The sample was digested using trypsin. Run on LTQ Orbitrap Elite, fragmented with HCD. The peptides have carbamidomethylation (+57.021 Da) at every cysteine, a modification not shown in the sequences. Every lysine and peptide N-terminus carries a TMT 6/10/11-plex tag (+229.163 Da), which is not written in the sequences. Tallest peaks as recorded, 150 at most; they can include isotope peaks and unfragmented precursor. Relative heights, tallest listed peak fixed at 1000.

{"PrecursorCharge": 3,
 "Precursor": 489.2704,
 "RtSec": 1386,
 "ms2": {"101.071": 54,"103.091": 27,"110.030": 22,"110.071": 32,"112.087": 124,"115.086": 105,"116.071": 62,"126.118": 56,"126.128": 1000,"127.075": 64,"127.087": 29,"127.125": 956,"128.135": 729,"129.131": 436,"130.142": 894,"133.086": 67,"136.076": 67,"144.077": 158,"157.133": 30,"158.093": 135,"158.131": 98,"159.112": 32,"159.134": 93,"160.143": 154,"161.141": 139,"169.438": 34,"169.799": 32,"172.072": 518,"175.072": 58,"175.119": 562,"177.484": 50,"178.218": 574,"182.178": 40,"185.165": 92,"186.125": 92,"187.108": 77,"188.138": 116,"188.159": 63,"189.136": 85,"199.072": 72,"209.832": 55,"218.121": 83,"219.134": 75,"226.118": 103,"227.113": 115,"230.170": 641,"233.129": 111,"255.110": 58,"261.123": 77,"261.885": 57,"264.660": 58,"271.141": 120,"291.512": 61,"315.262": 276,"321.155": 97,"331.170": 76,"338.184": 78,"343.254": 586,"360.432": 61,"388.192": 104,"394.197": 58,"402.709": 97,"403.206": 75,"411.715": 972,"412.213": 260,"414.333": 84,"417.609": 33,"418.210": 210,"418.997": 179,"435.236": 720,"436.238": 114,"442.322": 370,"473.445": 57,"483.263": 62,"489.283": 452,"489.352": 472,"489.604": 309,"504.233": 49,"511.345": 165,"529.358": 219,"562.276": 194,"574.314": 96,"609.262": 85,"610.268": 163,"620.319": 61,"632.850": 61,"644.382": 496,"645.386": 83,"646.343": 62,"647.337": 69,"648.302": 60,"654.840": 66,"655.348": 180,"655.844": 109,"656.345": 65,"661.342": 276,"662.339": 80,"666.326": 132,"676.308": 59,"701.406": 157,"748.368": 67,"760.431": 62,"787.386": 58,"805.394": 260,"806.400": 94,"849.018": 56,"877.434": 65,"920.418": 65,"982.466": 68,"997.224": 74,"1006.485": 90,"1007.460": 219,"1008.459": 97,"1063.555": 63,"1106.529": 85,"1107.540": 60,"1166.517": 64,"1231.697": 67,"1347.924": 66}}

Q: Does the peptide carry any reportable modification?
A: No modifications to list.

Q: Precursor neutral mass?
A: A neutral mass of 1464.789 Da follows from (m/z − 1.00728) × 3.

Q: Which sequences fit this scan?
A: LVSDGSSRPYR (99%)

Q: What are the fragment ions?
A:
* 126.128 = tag reporter
* 411.715 = y_7^2
* 127.125 = tag reporter
* 130.142 = tag reporter
* 128.135 = tag reporter
* 435.236 = y_3
* 230.170 = whole tag
* 343.254 = b_1
* 175.119 = y_1
* 644.382 = b_4
* 129.131 = tag reporter
* 442.322 = b_2
* 661.342 = y_5-NH3
* 315.262 = a_1
* 412.213 = y_7^2 M+1
* 805.394 = y_7-NH3
* 529.358 = b_3
* 1007.460 = y_9-NH3
* 418.210 = y_3-NH3
* 562.276 = y_10^2
* 511.345 = b_3-H2O
* 701.406 = b_5
* 158.093 = y_1-NH3
* 112.087 = immonium R-NH3
* 436.238 = y_3 M+1
* 233.129 = internal PY-CO
* 388.192 = internal GSSR
* 402.709 = y_7-H2O^2
* 1008.459 = y_9-NH3 M+1
* 321.155 = y_2-NH3
* 574.314 = y_4-NH3
* 806.400 = y_7-NH3 M+1
* 1006.485 = y_9-H2O
* 1106.529 = y_10-NH3
* 414.333 = a_2
* 218.121 = y_3^2
* 645.386 = b_4 M+1
* 662.339 = y_5-NH3 M+1
* 338.184 = y_2
* 261.123 = internal PY
* 187.108 = internal VS
* 331.170 = y_5-NH3^2
* 403.206 = y_7-NH3^2
* 748.368 = y_6-NH3
* 136.076 = immonium Y
* 920.418 = y_8-NH3
* 646.343 = b_10^2
* 483.263 = precursor-H2O^3
* 1107.540 = y_10-NH3 M+1
* 175.072 = internal SS
* 126.118 = tag reporter
* 504.233 = y_9-NH3^2
* 159.112 = internal VS-CO

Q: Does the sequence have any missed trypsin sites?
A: The peptide contains none.